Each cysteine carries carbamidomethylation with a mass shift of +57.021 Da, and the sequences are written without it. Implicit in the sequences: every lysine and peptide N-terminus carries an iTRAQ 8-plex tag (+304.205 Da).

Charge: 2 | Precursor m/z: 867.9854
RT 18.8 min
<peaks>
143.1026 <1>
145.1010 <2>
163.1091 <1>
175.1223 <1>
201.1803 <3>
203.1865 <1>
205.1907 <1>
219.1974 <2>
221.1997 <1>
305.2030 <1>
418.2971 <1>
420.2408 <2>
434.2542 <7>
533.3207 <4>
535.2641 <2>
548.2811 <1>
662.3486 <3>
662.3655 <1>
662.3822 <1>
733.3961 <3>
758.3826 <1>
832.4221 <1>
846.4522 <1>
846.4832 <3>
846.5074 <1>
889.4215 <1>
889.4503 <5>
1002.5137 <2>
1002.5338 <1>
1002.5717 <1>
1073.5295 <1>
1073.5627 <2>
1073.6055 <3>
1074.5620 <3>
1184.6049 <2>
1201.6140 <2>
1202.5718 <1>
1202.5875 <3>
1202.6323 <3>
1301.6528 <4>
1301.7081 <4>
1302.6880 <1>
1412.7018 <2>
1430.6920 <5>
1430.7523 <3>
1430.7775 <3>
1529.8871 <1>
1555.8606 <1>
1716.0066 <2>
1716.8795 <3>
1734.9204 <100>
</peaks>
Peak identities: 175.12 = y1, 548.28 = y6, 832.42 = y9, 889.45 = y10, 1002.53 = y11, 1073.56 = y12, 1202.63 = y13, 434.25 = b1, 533.32 = b2, 662.37 = b3, 733.40 = b4, 846.48 = b5, 1074.56 = b8, 758.38 = y8-NH3, 1184.60 = y13-H2O, 1734.92 = prec
What it could be:
1. EVEAIGGNIGASASR, 99%
Modifications: only the fixed ones; Calculated mass: 1733.9215 Da; Mass error: +20.0 ppm; Bonds covered: 9 of 14; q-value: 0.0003; Observed mass: 1733.956 Da

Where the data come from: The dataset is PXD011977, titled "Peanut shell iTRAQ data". The sample was prepared from Arachis hypogaea. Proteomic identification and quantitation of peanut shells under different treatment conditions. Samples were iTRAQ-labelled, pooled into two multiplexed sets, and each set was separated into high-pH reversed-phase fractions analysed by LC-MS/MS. The sample: run type: fraction series; material: shell; extract: high-pH reversed-phase peptide fraction; itraq channels: mixed treatment conditions. Peptides were produced with trypsin as the protease. The instrument used was TripleTOF 5600.